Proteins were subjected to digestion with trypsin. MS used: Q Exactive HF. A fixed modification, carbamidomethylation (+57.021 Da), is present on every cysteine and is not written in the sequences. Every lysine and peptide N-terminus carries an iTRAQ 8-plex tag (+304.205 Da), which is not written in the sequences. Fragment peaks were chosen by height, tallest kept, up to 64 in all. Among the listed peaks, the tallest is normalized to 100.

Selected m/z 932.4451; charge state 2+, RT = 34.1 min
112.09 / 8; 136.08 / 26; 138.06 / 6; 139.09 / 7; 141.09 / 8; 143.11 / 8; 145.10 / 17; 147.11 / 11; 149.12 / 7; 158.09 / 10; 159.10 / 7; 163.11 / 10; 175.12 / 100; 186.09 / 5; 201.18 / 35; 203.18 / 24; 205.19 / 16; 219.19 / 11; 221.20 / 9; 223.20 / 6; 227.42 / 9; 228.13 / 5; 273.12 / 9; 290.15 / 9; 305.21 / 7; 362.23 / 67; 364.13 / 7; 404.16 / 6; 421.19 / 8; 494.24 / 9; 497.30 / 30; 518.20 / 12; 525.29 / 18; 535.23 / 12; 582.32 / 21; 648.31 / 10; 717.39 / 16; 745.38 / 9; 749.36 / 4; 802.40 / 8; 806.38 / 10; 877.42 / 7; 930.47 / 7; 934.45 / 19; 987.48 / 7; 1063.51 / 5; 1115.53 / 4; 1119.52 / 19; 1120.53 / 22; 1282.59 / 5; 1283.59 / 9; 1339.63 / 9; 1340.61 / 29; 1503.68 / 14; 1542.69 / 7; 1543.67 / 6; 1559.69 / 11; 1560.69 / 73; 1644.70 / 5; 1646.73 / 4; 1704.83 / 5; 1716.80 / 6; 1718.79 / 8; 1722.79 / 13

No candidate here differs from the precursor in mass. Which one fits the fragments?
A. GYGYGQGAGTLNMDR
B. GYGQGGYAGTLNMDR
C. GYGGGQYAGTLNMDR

GYGYGQGAGTLNMDR, listed as A. Matched b and y ions by option: 20 for A, 15 for B and 15 for C.

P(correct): 99%
Interpreted peaks: y1 175.12, y2 290.15, y3 421.19, y4 535.23, y5 648.31, y6 749.36, y7 806.38, y8 877.42, y9 934.45, y11 1119.52, y12 1282.59, y13 1339.63, b1 362.23, b2 525.29, b3 582.32, b4 745.38, b5 802.40, b6 930.47, b7 987.48, b9 1115.53, y1-NH3 158.09, y2-NH3 273.12, y3-NH3 404.16, y4-NH3 518.20, a2 497.30, a4 717.39, int GQ 186.09, int LN 228.13, immonium R-NH3 112.09, immonium Y 136.08, y11 isotope 1120.53